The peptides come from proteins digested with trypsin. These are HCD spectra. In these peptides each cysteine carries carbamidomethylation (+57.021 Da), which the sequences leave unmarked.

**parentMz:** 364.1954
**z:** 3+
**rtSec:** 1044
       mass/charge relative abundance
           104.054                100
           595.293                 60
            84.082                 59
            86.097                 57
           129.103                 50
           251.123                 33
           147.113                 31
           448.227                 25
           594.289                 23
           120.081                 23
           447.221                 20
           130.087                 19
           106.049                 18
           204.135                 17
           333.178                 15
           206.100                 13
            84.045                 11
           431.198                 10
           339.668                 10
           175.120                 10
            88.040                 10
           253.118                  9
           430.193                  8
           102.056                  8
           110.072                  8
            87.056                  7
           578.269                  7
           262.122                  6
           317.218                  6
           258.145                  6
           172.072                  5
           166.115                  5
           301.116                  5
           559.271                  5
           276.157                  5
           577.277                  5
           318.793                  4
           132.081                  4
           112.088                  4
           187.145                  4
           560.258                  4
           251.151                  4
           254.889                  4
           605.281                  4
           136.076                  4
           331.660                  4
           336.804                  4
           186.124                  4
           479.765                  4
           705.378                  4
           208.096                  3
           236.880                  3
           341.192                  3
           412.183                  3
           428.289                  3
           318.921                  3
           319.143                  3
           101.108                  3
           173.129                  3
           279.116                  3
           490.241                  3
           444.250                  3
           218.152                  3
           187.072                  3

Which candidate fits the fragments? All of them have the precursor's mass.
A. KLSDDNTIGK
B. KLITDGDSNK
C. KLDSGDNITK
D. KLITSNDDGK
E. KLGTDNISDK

A

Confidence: 0.99
Peak labels: 84.082: K-17 immonium | 86.097: L/I immonium | 87.056: N immonium | 88.040: D immonium | 101.108: a1 | 129.103: y1-18 | 130.087: y1-17 | 147.113: y1 | 186.124: y2-18 | 204.135: y2 | 258.145: y5-17^2 | 317.218: y3 | 444.250: b4 | 559.271: b5